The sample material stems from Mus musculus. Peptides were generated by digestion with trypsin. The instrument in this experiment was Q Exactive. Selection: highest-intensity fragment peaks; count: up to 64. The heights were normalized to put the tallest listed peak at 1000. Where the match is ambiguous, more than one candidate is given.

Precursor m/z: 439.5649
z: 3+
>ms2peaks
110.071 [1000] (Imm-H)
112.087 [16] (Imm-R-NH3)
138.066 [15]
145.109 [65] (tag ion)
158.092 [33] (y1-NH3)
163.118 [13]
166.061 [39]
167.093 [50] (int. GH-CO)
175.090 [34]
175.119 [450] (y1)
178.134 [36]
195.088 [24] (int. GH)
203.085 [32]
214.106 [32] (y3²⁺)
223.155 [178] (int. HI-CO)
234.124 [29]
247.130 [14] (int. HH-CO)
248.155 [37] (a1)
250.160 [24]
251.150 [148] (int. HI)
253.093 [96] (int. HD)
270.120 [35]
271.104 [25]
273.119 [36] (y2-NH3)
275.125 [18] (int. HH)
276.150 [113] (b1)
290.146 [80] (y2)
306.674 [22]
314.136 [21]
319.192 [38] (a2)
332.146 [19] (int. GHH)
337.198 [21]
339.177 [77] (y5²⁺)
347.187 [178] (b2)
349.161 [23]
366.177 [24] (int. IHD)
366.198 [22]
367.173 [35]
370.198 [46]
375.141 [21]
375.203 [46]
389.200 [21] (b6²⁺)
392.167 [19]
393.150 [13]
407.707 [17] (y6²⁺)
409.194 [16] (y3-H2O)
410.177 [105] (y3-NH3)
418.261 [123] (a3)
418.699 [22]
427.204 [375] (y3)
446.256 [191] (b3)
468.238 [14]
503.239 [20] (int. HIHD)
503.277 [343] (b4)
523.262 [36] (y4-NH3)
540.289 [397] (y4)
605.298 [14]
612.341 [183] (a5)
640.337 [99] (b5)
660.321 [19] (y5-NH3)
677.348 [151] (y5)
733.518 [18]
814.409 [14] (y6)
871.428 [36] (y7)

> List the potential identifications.
(+144.10)-MAVGHHIHDR
Estimated confidence: 99%
Alternatives: none

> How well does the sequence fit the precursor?
Theoretical m/z = 439.5636, thus error = +3.0 ppm.